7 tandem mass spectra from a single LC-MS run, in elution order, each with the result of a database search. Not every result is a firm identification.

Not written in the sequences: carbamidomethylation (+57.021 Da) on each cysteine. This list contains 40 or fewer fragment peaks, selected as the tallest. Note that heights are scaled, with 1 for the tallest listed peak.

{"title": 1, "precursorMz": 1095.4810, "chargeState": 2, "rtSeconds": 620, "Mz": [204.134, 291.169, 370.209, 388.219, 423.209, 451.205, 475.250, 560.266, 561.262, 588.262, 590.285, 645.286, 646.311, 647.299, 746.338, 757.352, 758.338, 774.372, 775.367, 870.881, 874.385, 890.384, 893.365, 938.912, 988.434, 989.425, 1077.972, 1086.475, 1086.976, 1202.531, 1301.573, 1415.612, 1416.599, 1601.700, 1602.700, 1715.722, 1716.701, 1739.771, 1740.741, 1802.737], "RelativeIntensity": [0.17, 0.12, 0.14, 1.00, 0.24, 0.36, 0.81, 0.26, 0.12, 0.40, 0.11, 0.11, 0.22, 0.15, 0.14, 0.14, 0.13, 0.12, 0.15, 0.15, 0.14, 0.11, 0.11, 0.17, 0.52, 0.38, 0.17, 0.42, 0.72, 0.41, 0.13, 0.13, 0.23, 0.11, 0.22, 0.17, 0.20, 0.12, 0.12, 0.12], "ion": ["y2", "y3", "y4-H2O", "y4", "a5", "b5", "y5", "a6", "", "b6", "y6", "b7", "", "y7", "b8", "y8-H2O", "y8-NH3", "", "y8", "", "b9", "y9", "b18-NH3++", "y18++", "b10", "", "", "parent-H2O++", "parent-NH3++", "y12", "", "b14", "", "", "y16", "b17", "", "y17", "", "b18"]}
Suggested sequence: GGQAHHGTQNPSQDQGN[Deamidated]SPSGK
How sure: confident, 99%
Could also be: none close
PTMs: deamidation on N17; Error: -0.3 ppm; Cleavages seen: 15 of 21

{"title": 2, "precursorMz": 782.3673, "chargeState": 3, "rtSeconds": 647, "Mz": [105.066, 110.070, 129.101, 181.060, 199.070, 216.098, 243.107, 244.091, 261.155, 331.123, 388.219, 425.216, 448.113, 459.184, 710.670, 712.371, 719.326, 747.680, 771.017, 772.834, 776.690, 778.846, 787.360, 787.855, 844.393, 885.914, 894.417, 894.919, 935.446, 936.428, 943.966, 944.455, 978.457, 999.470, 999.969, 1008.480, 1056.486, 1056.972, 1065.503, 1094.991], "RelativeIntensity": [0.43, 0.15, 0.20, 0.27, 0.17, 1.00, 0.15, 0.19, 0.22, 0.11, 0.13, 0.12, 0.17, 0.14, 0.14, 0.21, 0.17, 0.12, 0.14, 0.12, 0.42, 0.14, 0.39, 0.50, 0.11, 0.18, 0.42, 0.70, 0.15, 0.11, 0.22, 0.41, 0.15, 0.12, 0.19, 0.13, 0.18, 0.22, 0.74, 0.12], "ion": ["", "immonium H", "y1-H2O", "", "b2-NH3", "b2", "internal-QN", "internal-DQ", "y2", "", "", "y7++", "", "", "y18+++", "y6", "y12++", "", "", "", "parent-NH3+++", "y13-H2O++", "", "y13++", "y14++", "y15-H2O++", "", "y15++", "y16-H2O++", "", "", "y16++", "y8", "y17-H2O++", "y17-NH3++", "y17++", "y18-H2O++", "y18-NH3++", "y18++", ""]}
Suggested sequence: SQNQVTIHSQ[Deamidated]DQEHGHKENK
How sure: doubtful, 30%
Could also be: SQNQVTIHSQDQ[Deamidated]EHGHKENK (doubtful, 30%); SQN[Deamidated]QVTIHSQDQEHGHKENK (doubtful, 25%); SQNQ[Deamidated]VTIHSQDQEHGHKENK (doubtful, 15%)
The doubt is over which residue is modified.

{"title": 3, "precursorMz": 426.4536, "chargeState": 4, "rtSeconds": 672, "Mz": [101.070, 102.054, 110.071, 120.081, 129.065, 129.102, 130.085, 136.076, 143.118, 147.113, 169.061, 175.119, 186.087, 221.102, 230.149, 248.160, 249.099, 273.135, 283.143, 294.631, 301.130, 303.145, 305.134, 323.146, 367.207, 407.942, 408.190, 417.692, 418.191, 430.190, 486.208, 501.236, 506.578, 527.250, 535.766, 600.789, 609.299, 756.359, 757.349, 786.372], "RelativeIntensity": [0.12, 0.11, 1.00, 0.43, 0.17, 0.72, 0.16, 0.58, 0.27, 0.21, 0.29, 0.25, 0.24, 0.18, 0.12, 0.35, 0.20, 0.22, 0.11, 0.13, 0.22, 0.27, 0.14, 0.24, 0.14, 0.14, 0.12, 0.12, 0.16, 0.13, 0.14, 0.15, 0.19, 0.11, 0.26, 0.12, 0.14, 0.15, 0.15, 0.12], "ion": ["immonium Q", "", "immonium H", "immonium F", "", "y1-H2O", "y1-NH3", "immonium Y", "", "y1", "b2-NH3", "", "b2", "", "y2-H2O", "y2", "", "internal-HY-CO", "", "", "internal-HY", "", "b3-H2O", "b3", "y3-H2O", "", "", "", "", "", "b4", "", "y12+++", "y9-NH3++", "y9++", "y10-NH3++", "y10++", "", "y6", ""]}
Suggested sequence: GQHYFGQKDQ[Deamidated]QHTK
How sure: tentative, 40%
Could also be: GQHYFGQKDQQ[Deamidated]HTK (doubtful, 35%); GQHYFGQ[Deamidated]KDQQHTK (doubtful, 20%)
The doubt is over which residue is modified.

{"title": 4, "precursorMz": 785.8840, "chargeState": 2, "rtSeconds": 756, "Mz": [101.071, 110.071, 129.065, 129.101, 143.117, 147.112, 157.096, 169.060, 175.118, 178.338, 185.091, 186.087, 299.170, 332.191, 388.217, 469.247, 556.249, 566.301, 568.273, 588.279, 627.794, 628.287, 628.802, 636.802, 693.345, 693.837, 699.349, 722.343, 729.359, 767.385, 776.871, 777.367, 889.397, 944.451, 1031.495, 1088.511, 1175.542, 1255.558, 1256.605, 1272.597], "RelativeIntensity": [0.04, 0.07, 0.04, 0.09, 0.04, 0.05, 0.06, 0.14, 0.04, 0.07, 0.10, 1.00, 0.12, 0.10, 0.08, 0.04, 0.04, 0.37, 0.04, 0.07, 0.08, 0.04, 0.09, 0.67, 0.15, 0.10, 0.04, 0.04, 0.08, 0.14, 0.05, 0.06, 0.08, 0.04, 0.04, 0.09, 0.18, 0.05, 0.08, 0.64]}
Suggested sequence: unknown

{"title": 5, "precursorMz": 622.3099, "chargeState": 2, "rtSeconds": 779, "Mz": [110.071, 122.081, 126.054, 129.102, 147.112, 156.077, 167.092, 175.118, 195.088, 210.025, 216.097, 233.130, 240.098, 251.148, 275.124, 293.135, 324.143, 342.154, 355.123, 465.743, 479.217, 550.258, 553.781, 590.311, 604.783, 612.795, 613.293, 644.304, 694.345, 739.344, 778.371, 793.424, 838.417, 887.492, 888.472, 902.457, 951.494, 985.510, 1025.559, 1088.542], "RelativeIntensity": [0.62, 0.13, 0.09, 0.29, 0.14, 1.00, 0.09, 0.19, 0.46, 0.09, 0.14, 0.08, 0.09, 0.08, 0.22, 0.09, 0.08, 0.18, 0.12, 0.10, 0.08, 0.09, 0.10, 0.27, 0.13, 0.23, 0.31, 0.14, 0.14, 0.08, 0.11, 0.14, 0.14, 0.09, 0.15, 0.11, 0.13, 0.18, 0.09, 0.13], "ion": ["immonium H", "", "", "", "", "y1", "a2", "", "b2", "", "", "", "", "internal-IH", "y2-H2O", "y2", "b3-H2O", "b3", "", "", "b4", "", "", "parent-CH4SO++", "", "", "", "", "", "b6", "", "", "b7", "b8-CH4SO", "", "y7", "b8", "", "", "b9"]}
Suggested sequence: GHFHM[Oxidation]IVIHH
How sure: confident, 98%
Could also be: none close
PTMs: oxidation on M5; Error: -2.2 ppm; Cleavages seen: 7 of 9; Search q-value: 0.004

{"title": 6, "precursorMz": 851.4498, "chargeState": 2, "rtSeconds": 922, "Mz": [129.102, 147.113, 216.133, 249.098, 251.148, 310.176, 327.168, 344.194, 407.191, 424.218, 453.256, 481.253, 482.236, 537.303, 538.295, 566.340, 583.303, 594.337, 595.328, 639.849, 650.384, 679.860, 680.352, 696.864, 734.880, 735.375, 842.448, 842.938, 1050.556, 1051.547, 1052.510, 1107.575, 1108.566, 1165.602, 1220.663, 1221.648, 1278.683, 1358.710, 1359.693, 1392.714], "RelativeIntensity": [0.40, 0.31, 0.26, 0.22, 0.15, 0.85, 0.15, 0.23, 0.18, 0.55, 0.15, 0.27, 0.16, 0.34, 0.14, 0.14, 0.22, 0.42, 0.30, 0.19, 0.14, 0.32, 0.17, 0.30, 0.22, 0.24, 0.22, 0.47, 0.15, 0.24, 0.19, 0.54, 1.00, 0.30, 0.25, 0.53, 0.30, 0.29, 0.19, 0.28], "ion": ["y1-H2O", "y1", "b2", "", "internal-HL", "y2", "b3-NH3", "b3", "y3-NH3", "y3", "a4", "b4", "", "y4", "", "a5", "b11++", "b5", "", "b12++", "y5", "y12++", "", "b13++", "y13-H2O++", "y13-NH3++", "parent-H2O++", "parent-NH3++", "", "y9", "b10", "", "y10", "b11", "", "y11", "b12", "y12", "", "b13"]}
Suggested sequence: SKQHLGGSQ[Deamidated]QLLNYK
How sure: tentative, 50%
Could also be: SKQHLGGSQQ[Deamidated]LLNYK (tentative, 45%)
The doubt is over which residue is modified.

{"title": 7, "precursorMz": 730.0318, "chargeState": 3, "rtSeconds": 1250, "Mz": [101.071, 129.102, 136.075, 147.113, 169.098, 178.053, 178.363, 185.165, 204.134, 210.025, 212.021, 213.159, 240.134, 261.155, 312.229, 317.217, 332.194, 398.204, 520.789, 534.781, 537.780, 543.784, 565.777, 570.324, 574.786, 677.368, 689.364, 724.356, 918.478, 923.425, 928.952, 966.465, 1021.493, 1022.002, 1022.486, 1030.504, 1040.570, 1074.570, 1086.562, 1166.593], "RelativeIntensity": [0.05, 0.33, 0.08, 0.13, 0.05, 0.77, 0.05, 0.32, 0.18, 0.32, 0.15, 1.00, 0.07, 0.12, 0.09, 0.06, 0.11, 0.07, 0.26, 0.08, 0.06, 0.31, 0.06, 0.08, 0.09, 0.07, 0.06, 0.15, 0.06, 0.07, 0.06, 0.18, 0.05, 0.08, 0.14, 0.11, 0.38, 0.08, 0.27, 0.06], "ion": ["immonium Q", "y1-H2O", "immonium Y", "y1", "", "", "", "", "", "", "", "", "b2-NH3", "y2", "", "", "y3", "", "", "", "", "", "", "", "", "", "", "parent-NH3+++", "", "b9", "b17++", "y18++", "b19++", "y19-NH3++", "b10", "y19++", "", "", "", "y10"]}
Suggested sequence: KQGGSQSSYVLQTEELVANK, carrying a sodium ion in place of a proton (+21.982 Da) at an undetermined site
How sure: tentative, 40%
Could also be: another sequence or form (tentative, 60%)

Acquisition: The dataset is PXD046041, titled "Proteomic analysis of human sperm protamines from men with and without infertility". The sample comes from Homo sapiens. Experimental condition: material: sperm; extract: acid-extracted protamines, gel bands of protamine 1 and 2. Proteolysis was carried out with trypsin. For these measurements the instrument was Orbitrap Fusion Lumos.